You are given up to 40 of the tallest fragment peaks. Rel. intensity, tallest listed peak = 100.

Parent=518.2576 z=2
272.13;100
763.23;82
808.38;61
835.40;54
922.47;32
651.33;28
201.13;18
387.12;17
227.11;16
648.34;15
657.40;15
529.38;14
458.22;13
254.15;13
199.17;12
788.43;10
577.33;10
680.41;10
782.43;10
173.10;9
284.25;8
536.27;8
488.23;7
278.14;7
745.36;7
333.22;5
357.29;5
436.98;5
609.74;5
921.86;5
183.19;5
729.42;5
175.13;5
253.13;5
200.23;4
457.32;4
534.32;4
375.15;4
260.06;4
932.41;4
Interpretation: ISALDEEMK (almost certain)
Theoretical neutral mass: 1034.4954 Da
Backbone bonds with an ion: 6 of 8
Precursor neutral mass: 1034.501 Da
Order not shown by the fragments: M8-K9
Identified fragments: {"y2+": 278.14, "y4+": 536.27, "y5+": 651.33, "y7+": 835.40, "y8+": 922.47, "b2+": 201.13, "b3+": 272.13, "b2-H2O+": 183.19, "b3-H2O+": 254.15, "a2+": 173.10, "a4+": 357.29}

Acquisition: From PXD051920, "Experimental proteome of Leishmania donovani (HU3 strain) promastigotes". Derived from Leishmania donovani. Conditions of this sample: strain: HU3; material: promastigote cells; time: mid-logarithmic growth phase; medium: RPMI with 10% fetal bovine serum and hemin. Digestion of the proteins employed trypsin. Recorded on LTQ Orbitrap Velos. Fragment m/z values are accurate only to about 0.5.